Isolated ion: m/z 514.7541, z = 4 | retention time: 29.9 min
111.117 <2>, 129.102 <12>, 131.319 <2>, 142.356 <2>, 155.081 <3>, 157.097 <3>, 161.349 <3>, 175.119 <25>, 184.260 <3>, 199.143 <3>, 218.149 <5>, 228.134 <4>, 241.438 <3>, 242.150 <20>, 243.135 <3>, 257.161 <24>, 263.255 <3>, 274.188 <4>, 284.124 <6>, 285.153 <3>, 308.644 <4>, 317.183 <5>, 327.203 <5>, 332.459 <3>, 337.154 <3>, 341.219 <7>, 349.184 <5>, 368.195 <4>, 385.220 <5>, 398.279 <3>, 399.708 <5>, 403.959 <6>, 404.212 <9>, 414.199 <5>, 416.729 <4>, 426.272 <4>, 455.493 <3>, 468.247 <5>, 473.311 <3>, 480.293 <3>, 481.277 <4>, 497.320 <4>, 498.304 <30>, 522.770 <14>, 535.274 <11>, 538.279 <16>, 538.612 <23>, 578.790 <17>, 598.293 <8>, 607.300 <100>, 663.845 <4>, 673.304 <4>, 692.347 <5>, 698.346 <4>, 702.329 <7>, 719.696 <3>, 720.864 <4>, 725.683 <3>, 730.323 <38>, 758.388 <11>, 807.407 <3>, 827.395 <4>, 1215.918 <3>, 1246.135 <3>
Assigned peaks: nothing assigned
ID: no reliable match
Neutral mass: 2054.987 Da

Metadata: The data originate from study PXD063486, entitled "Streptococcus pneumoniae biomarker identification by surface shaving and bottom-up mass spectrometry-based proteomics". Material from Streptococcus pneumoniae was analysed. The sample: strain: CCUG 17113; material: intact cells (surface-shaved peptides); medium: Columbia agar with 5% horse blood; time: 18 h (stationary phase); extract: trypsin surface shaving; method: Orbitrap Fusion Lumos, DDA. Peptides were generated by digestion with trypsin.